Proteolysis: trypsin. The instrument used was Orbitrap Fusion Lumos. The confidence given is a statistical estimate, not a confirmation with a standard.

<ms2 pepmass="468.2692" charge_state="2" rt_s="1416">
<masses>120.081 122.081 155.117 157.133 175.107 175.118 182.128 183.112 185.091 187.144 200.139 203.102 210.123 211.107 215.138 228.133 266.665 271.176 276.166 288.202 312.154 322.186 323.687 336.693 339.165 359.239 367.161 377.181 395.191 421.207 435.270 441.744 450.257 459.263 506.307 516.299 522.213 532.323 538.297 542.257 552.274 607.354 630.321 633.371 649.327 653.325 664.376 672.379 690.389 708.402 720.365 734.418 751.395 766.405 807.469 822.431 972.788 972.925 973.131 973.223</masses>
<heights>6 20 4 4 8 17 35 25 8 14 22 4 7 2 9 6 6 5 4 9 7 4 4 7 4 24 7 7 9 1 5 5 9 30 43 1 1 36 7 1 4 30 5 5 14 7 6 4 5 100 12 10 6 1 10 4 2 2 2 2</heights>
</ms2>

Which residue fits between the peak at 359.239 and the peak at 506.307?
That is a gap of 147.068, so it matches phenylalanine (F) (residue mass 147.068).

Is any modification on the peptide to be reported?
None.

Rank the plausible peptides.
  QVTTFAIR (0.99)

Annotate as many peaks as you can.
imm(F) at 120.08; int(TT-CO) at 175.11; y1 at 175.12; int(TT-H2O) at 185.09; a2 at 200.14; int(TT) at 203.10; b2-H2O at 210.12; b2-NH3 at 211.11; b2 at 228.13; y2-NH3 at 271.18; y2 at 288.20; b3-NH3 at 312.15; y3 at 359.24; int(TTFA) at 421.21; precursor-H2O²⁺ at 459.26; y4 at 506.31; y5 at 607.35; b6-H2O at 630.32; y6-H2O at 690.39; y6 at 708.40; y7 at 807.47

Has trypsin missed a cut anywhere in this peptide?
None present.